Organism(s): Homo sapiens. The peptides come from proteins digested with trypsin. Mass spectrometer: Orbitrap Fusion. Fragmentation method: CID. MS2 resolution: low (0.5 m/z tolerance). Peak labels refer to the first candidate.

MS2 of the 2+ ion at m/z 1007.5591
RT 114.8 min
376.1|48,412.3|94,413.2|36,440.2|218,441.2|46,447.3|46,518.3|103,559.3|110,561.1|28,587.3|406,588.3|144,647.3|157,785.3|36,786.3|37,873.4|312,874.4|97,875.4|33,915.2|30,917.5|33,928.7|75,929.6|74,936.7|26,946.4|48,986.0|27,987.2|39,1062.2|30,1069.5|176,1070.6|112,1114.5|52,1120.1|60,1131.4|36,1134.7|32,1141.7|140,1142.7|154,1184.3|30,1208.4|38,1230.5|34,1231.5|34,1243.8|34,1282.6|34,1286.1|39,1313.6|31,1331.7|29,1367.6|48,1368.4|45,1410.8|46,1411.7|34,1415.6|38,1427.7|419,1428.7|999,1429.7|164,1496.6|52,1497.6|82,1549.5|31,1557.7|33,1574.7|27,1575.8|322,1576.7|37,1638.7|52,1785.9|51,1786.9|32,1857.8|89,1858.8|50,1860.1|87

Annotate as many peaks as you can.
376.1: y(1) | 447.3: y(2) | 518.3: y(3) | 647.3: y(4) | 873.4: y(6) | 1069.5: y(8) | 1427.7: y(11) | 1574.7: y(12) | 440.2: b(2) | 587.3: b(3) | 785.3: b(5) | 1141.7: b(8) | 1367.6: b(10) | 1496.6: b(11) | 1638.7: b(13) | 1313.6: y(10)-NH3 | 1557.7: y(12)-NH3 | 412.3: a(2) | 559.3: a(3) | 917.5: a(6) | 441.2: b(2) 13C | 588.3: b(3) 13C | 874.4: y(6) 13C | 1070.6: y(8) 13C | 1368.4: b(10) 13C

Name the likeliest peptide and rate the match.
[+229.1629]-PLFPTC[+57.0215]PVPEEAAK[+229.1629]
Assignment confidence: near certain, 99%

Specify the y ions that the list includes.
y1, y2, y3, y4, y6, y8, y11 and y12.

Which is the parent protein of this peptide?
Putative L-type amino acid transporter 1-like protein IMAA (SLC7A5P2, Q9GIP4), residues 159 to 172 (shared; other genes: 1).

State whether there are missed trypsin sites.
No missed cleavages.